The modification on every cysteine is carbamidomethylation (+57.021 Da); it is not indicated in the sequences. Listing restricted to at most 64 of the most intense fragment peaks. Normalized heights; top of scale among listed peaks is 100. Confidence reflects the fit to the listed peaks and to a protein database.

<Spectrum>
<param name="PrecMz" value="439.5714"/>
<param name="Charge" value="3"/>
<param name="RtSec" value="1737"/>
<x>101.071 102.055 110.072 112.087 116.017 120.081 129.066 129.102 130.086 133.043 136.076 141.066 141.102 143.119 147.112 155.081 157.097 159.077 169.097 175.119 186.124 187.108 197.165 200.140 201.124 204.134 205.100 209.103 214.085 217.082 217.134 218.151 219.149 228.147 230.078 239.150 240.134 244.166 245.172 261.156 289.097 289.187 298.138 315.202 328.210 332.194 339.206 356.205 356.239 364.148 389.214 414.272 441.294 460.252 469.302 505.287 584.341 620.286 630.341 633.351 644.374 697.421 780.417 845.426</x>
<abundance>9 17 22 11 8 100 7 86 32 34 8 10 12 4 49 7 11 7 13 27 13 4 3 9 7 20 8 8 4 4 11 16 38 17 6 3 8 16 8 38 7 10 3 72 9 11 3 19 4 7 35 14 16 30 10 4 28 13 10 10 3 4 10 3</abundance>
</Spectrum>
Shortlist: {"KQVLDLCAGAGGK": 0.99}
PTMs: only the fixed ones; Molecular formula: C55H97N17O18S; Calculated mass: 1315.6918 Da; Mass error: +0.4 ppm; Matched intensity: 50%; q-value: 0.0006; Measured neutral mass: 1315.692 Da; Order not shown by the fragments: K1-D5
Fragment ions:
101.07	immonium Q
120.08	b2-H2O^2
129.10	y1-H2O
130.09	y1-NH3
133.04	immonium C(cam)
147.11	y1
186.12	y2-H2O
187.11	y2-NH3
204.13	y2
239.15	b2-H2O
240.13	b2-NH3
261.16	y3
289.10	int. CAG
332.19	y4
339.21	b3-NH3
389.21	y5
460.25	y6
584.34	b5
620.29	y7
697.42	b6

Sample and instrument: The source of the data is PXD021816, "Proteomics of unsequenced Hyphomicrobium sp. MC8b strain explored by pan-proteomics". The sample material stems from Hyphomicrobium sp. MC8b. Experimental condition: strain: MC8b; material: cells; medium: mineral minimal medium; time: exponential phase; genome: PRJEB40967. enzyme=trypsin. Acquisition was done on Q Exactive HF.